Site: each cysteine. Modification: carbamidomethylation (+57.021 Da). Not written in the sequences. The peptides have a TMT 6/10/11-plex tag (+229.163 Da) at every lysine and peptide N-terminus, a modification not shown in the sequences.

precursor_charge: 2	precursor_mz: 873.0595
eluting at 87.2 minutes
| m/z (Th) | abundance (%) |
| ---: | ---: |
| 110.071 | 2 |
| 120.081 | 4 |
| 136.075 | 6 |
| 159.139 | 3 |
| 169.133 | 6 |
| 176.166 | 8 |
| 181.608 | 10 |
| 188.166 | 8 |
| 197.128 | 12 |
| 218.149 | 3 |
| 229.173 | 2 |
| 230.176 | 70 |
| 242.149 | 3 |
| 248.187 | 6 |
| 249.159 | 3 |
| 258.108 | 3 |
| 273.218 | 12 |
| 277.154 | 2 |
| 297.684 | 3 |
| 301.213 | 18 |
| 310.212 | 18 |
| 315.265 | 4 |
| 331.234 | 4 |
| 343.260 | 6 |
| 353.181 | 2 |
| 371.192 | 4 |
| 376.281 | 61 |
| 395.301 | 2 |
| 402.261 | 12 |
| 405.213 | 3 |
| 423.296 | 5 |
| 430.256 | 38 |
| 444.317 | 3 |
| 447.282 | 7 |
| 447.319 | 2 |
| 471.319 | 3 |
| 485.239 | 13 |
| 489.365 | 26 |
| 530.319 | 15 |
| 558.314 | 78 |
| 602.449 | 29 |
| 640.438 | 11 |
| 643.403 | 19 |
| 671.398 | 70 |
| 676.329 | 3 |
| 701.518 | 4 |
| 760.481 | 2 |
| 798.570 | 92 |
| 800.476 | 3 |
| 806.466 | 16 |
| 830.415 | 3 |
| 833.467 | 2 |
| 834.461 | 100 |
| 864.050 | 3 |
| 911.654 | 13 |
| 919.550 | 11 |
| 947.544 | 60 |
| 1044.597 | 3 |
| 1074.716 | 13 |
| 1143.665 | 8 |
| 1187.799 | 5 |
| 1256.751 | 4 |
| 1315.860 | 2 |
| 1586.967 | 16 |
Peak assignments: 376.281 [y1] | 489.365 [y2] | 602.449 [y3] | 701.518 [y4] | 798.570 [y5] | 911.654 [y6] | 1074.716 [y7] | 1187.799 [y8] | 1315.860 [y9] | 301.213 [b1] | 430.256 [b2] | 558.314 [b3] | 671.398 [b4] | 834.461 [b5] | 947.544 [b6] | 1044.597 [b7] | 1143.665 [b8] | 1256.751 [b9] | 273.218 [a1] | 402.261 [a2] | 530.319 [a3] | 643.403 [a4] | 806.466 [a5] | 919.550 [a6] | 864.050 [precursor-H2O++] | 169.133 [int. PV-CO] | 197.128 [int. PV] | 242.149 [int. QI] | 249.159 [int. IY-CO] | 258.108 [int. EQ] | 277.154 [int. IY] | 310.212 [int. IPV] | 353.181 [int. EQI-H2O] | 371.192 [int. EQI] | 405.213 [int. QIY] | 423.296 [int. IPVL] | 136.075 [imm Y]
Best hit: AEQIYIPVLIK
Est. probability: 0.99
Modified residues: only the fixed ones
Matched intensity: 79%
Bond coverage: 10 of 10
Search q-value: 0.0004
Source protein: Tryptophanase (tnaA, Q8XB34)
Position in protein: 105-115
Organism: Escherichia coli
Cleavage: one end was not made by the enzyme

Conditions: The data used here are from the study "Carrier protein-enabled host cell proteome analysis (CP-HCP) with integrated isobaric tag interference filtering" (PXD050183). Species of origin: Escherichia coli. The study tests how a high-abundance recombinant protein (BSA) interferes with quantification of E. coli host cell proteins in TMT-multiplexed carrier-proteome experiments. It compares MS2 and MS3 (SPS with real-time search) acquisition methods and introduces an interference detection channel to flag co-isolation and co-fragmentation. DH5-alpha E. coli grown in LB, lysed, trypsin-digested, TMT-labelled and multiplexed with varying carrier proteome and BSA; analysed on Orbitrap Fusion by data-dependent MS2 or SPS-MS3 with real-time search. Sample conditions: strain: DH5-alpha; material: cell lysate digest; medium: LB broth. The digestion used trypsin. The measurements used Orbitrap Fusion as the mass spectrometer and HCD for fragmentation.